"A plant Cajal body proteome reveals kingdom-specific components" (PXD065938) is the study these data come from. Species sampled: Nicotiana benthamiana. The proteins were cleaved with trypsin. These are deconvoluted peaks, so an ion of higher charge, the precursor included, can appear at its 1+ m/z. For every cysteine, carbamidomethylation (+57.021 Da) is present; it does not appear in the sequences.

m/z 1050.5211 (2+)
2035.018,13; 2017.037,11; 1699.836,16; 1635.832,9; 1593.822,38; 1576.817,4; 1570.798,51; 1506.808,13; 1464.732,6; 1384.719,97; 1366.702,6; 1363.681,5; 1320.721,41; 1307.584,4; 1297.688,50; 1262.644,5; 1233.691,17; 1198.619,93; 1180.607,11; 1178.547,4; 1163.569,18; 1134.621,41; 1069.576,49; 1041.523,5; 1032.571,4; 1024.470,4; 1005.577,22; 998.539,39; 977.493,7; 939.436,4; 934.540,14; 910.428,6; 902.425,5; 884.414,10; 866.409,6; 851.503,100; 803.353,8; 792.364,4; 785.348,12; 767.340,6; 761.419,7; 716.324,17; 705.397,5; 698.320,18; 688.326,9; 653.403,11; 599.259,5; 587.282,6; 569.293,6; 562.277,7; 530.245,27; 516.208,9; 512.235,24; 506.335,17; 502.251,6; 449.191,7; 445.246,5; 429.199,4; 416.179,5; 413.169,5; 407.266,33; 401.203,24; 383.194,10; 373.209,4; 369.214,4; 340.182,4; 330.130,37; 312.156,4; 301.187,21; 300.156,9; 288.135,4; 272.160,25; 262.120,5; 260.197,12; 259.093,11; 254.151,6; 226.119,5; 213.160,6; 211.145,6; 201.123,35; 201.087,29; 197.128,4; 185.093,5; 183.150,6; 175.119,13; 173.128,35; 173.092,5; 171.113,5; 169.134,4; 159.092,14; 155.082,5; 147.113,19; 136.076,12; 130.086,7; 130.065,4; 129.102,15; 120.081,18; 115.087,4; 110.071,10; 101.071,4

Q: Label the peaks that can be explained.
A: 147.113: y1 +K; 260.197: y2 +L; 407.266: y3 +F; 506.335: y4 +V; 653.403: y5 +F; 851.503: y7 +PT; 998.539: y8 +M(+15.99); 1069.576: y9 +A; 1198.619: y10 +E; 1297.688: y11 +V; 1384.719: y12 +S; 1570.798: y13 +W; 1699.836: y14 +E; 201.123: b2 +TV; 272.160: b3 +A; 401.203: b4 +E; 530.245: b5 +E; 716.324: b6 +W; 803.353: b7 +S; 902.425: b8 +V; 129.102: y1-H2O; 130.086: y1-NH3; 934.540: y8-CH4SO; 1005.577: y9-CH4SO; 1134.621: y10-CH4SO; 1180.607: y10-H2O; 1233.691: y11-CH4SO; 1320.721: y12-CH4SO; 1366.702: y12-H2O; 1506.808: y13-CH4SO; 1635.832: y14-CH4SO; 254.151: b3-H2O; 383.194: b4-H2O; 512.235: b5-H2O; 698.320: b6-H2O; 785.348: b7-H2O; 884.414: b8-H2O; 173.128: a2; 373.209: a4; 502.251: a5; 688.326: a6; 1041.523: p-H2O(2+); 171.113: int. VA; 173.092: int. AE-CO; 201.087: int. AE; 259.093: int. EE; 300.156: int. VAE; 330.130: int. AEE; 429.199: int. VAEE; 445.246: int. PTFV; 516.208: int. AEEW; 705.397: int. PTFVFL; 120.081: imm(F); 159.092: imm(W)

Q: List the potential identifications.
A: TVAEEWSVEAM(+15.99)PTFVFLK
Conf.: almost certain
Next best: none found

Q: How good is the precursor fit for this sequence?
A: The expected m/z is 1050.5215, making the error -0.4 ppm.

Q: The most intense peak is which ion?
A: The ion at m/z 851.503 is y7, corresponding to the last 7 residues (PTFVFLK), charge 1+.